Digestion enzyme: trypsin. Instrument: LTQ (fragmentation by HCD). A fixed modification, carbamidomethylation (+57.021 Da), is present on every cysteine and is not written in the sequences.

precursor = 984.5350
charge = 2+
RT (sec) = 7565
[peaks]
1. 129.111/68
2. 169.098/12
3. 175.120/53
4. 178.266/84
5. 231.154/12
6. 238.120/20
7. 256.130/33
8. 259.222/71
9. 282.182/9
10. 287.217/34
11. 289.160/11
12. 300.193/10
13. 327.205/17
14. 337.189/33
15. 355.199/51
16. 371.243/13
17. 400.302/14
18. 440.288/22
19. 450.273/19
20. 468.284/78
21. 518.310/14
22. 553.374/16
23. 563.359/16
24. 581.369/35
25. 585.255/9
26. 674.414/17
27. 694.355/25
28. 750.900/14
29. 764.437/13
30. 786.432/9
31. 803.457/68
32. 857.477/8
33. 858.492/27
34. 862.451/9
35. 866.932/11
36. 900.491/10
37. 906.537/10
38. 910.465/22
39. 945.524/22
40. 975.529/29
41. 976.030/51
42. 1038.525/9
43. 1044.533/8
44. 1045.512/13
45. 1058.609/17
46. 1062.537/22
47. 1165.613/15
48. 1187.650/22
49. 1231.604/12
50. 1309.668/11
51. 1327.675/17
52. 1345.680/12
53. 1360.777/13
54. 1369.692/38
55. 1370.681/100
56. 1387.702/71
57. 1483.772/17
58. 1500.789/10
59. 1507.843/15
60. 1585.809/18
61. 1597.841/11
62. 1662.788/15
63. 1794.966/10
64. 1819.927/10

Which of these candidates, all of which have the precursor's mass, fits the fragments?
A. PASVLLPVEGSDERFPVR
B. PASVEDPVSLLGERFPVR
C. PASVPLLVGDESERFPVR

Answer: A
Matched b and y ions per candidate: 19 for A, 11 for B and 11 for C.

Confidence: 99%
Peak assignments:
175.12 → y1
371.24 → y3
518.31 → y4
674.41 → y5
803.46 → y6
1062.54 → y9
1387.70 → y12
694.36 → y12^2
1500.79 → y13
750.90 → y13^2
900.49 → y16^2
169.10 → b2
256.13 → b3
355.20 → b4
468.28 → b5
581.37 → b6
906.54 → b9
1165.61 → b12
1597.84 → b15
786.43 → y6-17
1044.53 → y9-18
1045.51 → y9-17
1369.69 → y12-18
1370.68 → y12-17
1483.77 → y13-17
238.12 → b3-18
337.19 → b4-18
450.27 → b5-18
563.36 → b6-18
327.21 → a4
440.29 → a5
553.37 → a6
975.53 → parent-18^2
976.03 → parent-17^2
282.18 → int. SVL-18
300.19 → int. SVL
585.26 → int. PVEGSD